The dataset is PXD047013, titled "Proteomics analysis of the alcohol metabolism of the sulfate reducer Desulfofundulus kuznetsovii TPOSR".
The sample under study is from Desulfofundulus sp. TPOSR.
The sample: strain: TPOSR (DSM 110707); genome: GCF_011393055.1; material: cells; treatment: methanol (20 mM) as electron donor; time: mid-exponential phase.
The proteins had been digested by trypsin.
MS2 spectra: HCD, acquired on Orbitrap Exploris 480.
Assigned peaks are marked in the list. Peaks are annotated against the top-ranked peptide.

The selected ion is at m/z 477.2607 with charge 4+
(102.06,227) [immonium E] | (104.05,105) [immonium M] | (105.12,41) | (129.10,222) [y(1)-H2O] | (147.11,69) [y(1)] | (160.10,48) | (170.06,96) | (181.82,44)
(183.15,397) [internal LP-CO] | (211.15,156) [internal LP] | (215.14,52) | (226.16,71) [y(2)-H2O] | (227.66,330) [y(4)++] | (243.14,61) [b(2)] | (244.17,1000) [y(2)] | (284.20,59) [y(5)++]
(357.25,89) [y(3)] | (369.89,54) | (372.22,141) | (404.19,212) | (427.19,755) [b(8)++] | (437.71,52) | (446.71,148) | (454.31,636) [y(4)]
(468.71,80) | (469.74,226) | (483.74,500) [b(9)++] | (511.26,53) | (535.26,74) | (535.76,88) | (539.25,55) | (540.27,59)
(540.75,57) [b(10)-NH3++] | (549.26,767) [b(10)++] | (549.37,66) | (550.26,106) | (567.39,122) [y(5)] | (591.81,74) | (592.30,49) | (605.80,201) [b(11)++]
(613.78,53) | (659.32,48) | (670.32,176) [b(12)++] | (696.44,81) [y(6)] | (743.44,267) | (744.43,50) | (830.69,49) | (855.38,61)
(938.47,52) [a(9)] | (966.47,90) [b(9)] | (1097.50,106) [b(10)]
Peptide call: NKDDSVHGIMIELPLPK (0.99)
PTMs: none
Elemental formula: C84H140N22O26S
Monoisotopic mass: 1905.0030 Da
Bonds covered: 10 of 16
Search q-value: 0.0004
Protein match: Bifunctional protein FolD (folD, A0A1M6I5N1)
Protein positions: 86-102
Neutral mass: 1905.014 Da
Residues the ladder does not order: N1-K2, D3-G8